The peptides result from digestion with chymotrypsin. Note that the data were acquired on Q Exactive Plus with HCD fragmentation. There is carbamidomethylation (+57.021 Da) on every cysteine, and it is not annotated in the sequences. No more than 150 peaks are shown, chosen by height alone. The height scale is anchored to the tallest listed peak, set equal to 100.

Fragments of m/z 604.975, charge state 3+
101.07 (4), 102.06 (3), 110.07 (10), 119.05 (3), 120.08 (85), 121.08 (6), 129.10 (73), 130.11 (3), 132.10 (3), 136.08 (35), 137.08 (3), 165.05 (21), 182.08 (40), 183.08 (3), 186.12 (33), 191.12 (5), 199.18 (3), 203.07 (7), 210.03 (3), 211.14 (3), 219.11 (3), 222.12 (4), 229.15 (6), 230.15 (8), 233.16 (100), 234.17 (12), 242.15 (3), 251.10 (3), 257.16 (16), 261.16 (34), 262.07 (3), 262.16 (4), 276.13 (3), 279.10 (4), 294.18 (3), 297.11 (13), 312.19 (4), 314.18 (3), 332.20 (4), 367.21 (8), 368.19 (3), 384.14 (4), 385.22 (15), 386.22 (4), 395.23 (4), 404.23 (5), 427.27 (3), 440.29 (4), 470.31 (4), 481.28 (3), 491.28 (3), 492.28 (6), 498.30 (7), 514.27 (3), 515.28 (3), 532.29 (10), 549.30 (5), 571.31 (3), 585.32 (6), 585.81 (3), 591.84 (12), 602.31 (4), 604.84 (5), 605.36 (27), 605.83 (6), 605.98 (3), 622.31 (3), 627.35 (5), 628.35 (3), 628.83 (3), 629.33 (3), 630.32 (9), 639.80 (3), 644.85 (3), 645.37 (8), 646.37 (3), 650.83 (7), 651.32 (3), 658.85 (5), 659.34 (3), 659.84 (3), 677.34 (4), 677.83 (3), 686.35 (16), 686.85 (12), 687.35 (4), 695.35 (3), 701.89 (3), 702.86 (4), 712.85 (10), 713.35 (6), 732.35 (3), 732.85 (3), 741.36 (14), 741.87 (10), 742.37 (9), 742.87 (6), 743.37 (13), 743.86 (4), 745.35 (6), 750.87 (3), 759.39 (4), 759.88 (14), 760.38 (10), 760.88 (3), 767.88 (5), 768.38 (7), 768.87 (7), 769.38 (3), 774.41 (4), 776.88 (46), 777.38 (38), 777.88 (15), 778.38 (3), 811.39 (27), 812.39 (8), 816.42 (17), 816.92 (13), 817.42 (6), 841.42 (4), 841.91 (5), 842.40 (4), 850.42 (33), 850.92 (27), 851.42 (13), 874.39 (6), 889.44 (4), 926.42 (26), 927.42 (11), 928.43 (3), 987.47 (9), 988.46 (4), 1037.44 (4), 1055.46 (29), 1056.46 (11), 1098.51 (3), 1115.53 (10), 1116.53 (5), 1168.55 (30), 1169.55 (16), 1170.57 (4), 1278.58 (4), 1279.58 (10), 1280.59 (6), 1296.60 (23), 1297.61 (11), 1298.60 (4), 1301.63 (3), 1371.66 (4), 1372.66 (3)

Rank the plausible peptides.
IFAGKQLEDGRTLSDY
Estimated probability: 0.99
Competing matches: -

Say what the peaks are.
101.07 = imm Q; 102.06 = imm E; 120.08 = imm F; 121.08 = imm F isotope; 136.08 = imm Y; 137.08 = imm Y isotope; 182.08 = y1; 183.08 = y1 isotope; 186.12 = internal GK; 191.12 = internal FA-28; 203.07 = internal SD; 219.11 = internal FA; 233.16 = a2; 234.17 = a2 isotope; 242.15 = internal QL; 257.16 = internal KQ; 261.16 = b2; 262.16 = b2 isotope; 276.13 = internal FAG; 279.10 = y2-18; 297.11 = y2; 314.18 = internal GKQ; 332.20 = b3; 384.14 = y3; 385.22 = internal AGKQ; 386.22 = internal AGKQ isotope; 404.23 = internal FAGK; 427.27 = internal GKQL; 628.35 = b6-17; 639.80 = y11-18^2+; 645.37 = b6; 646.37 = b6 isotope; 658.85 = b12^2+; 712.85 = y12^2+; 713.35 = y12^2+ isotope; 732.35 = y13-18^2+; 732.85 = y13-17^2+; 741.36 = y13^2+; 741.87 = y13^2+ isotope; 742.37 = y13^2+ 2nd isotope; 742.87 = y13^2+ 3rd isotope; 767.88 = y14-18^2+; 768.38 = y14-17^2+; 768.87 = y14-17^2+ isotope; 769.38 = y14-17^2+ 2nd isotope; 776.88 = y14^2+; 777.38 = y14^2+ isotope; 777.88 = y14^2+ 2nd isotope; 778.38 = y14^2+ 3rd isotope; 811.39 = y7; 812.39 = y7 isotope; 816.42 = b15^2+; 816.92 = b15^2+ isotope; 817.42 = b15^2+ 2nd isotope; 841.42 = y15-18^2+; 841.91 = y15-17^2+; 850.42 = y15^2+; 850.92 = y15^2+ isotope; 851.42 = y15^2+ 2nd isotope; 926.42 = y8; 927.42 = y8 isotope; 928.43 = y8 2nd isotope; 1055.46 = y9; 1056.46 = y9 isotope; 1168.55 = y10; 1169.55 = y10 isotope; 1279.58 = y11-17; 1280.59 = y11-17 isotope; 1296.60 = y11; 1297.61 = y11 isotope; 1298.60 = y11 2nd isotope